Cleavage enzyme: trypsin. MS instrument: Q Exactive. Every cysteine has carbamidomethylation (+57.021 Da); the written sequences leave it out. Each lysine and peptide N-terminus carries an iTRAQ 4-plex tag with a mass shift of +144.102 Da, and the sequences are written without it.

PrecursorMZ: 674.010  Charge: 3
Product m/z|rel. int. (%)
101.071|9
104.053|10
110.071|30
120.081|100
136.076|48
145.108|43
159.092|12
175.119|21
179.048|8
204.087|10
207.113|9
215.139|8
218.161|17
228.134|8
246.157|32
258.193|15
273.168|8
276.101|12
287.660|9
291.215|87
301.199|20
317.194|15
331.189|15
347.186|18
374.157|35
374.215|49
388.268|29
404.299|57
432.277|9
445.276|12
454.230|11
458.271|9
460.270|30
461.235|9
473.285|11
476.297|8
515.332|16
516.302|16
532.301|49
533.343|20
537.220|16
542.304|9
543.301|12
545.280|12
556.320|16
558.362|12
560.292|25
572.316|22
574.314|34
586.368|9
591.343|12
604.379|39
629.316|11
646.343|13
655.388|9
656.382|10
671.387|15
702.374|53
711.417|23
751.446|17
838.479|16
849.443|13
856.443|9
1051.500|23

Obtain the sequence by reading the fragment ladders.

The precursor at m/z 674.010 with charge 3+ has a neutral mass of 2019.008 Da.

The y ladder begins at 19.018 (water plus a proton) and is read from the C-terminus:
y1 291.215: +272.197 = K(+144.10)
y2 404.299: +113.084 = L/I
y3 533.343: +129.044 = E
y4 604.379: +71.036 = A
y5 751.446: +147.067 = F
y6 838.479: +87.033 = S
MH+ exceeds the last y ion by 1181.54, corresponding to a gap that this step does not resolve

b series, N-terminal end first, starting from the mass of a proton (1.007):
b2 347.186: +346.179 = a gap (could be A + M, or D + S, or T + T, after taking off the terminal +144.10, in either order)
b3 460.270: +113.084 = L/I
b4 574.314: +114.044 = N
b5 702.374: +128.060 = Q
b6 849.443: +147.069 = F
b8 1051.500: +202.057 = a gap (could be D + S, in either order)

Across the two ladders, b 1051.500 to the complement of y 838.479: 131.04 = M

Reading, N- to C-terminus: [gap 346.179]LNQF[gap 202.057]MSFAELK (unresolved stretches are given as masses). L stands for leucine or isoleucine, which have the same mass.

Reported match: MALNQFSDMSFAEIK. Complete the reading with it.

Gap 346.179 -> (+144.10)-MA (346.180)
Gap 202.057 -> SD (202.059)
The peptide's calculated mass is 2019.005 Da.

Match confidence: confident
What each peak is: 120.081 Imm-F, 291.215 y1, 404.299 y2, 702.374 b5, 145.108 intact tag, 604.379 y4, 574.314 b4, 460.270 b3, 1051.500 b8, 533.343 y3, 347.186 b2, 751.446 y5, 515.332 y3-H2O, 838.479 y6, 849.443 b6, 104.053 Imm-M, 101.071 Imm-Q, 586.368 y4-H2O, 432.277 a3, 228.134 LN internal